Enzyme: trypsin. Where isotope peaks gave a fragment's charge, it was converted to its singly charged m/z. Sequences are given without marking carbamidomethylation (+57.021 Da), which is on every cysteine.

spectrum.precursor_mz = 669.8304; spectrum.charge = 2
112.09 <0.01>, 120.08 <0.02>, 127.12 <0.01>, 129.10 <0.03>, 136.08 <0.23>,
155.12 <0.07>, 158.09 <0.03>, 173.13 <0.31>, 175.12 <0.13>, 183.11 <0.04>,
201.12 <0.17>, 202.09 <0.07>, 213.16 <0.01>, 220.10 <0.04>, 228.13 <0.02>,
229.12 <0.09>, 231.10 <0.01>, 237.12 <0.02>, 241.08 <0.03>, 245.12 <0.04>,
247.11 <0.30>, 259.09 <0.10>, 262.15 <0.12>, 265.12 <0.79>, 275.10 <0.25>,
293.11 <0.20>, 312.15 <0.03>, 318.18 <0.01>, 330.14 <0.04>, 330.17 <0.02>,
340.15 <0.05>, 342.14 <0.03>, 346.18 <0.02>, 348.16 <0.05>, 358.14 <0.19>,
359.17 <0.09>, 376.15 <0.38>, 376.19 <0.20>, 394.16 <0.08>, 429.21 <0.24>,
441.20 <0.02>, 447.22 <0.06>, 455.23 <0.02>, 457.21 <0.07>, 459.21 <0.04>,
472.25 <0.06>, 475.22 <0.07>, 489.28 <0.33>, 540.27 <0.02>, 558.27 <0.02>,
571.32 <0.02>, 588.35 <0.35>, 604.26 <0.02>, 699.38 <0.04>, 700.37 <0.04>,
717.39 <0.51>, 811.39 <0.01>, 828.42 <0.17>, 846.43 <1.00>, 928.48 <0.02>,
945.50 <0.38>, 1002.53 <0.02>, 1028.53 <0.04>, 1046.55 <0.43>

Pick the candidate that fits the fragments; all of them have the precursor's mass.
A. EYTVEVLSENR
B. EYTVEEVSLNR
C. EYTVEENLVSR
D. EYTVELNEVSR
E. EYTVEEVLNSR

Candidate E.

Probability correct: 0.99
Explained peaks:
112.09  imm R-NH3
136.08  imm Y
158.09  y1-NH3+
173.13  int. TV-CO
175.12  y1+
183.11  int. TV-H2O
201.12  int. TV
213.16  int. VL
228.13  int. LN
229.12  int. VE
231.10  int. EE-CO
241.08  int. EE-H2O
245.12  y2-NH3+
259.09  int. EE
262.15  y2+
265.12  a2+
275.10  b2-H2O+
293.11  b2+
376.15  b3-H2O+
376.19  y3+
394.16  b3+
459.21  int. TVEE
472.25  y4-NH3+
475.22  b4-H2O+
489.28  y4+
571.32  y5-NH3+
588.35  y5+
604.26  b5-H2O+
699.38  y6-H2O+
700.37  y6-NH3+
717.39  y6+
828.42  y7-H2O+
846.43  y7+
928.48  y8-NH3+
945.50  y8+
1028.53  y9-H2O+
1046.55  y9+